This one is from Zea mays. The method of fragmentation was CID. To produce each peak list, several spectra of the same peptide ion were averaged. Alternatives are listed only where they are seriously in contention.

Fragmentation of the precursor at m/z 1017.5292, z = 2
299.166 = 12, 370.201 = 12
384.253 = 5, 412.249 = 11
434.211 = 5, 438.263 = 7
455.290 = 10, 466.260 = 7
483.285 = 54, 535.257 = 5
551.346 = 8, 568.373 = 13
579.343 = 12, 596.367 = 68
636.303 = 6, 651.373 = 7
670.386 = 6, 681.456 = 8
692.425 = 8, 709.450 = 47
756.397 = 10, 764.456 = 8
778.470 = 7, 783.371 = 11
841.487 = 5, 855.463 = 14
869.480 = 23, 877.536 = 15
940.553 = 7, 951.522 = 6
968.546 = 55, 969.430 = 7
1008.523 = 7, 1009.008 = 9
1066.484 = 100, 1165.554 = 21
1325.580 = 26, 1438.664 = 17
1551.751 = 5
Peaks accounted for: 299.166 -> b3, 370.201 -> int(GQLA), 384.253 -> a4, 412.249 -> b4, 434.211 -> y4, 455.290 -> a5, 466.260 -> b5-NH3, 483.285 -> b5, 535.257 -> y5, 568.373 -> a6, 579.343 -> b6-NH3, 596.367 -> b6, 636.303 -> y6, 681.456 -> a7, 692.425 -> b7-NH3, 709.450 -> b7, 783.371 -> y7, 841.487 -> a8, 869.480 -> b8, 940.553 -> a9, 951.522 -> b9-NH3, 968.546 -> b9, 969.430 -> y9, 1009.008 -> parent-NH3 2+, 1066.484 -> y10, 1165.554 -> y11, 1325.580 -> y12, 1438.664 -> y13, 1551.751 -> y14
Peptide: IGQLAILC(+57.02)VPGEFTTMAGR 0.99
Mods: carbamidomethylation on C8; Formula: C89H148N24O26S2; Intensity explained: 87%